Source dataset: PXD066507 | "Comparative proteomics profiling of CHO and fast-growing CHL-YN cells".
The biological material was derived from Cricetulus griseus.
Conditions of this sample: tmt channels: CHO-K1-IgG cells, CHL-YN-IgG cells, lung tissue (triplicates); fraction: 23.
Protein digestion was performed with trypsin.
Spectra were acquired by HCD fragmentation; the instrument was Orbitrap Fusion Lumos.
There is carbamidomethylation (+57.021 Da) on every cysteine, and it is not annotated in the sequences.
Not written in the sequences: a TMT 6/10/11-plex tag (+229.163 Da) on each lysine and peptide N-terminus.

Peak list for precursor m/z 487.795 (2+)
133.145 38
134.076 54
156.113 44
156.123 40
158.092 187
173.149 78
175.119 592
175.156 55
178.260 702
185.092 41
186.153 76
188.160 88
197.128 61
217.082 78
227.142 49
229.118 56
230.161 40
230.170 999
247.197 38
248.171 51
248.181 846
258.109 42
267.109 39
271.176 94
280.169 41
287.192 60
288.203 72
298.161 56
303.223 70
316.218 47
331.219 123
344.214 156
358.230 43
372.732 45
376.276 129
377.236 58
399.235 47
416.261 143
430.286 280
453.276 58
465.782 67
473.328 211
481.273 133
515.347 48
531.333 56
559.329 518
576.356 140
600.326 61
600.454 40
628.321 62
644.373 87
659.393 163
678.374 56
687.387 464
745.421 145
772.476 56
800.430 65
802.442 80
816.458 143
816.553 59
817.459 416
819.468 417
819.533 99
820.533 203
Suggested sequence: TVDAAIR [25%] or EVTGALR [20%]
More than one sequence is compatible with the scan.
Assigned peaks, taking the likeliest candidate:
* 230.170 = whole tag
* 175.119 = y1
* 687.387 = b5
* 430.286 = b2
* 158.092 = y1-NH3
* 659.393 = a5
* 331.219 = b1
* 271.176 = y2-NH3
* 644.373 = y6
* 288.203 = y2
* 303.223 = a1
* 258.109 = internal DAA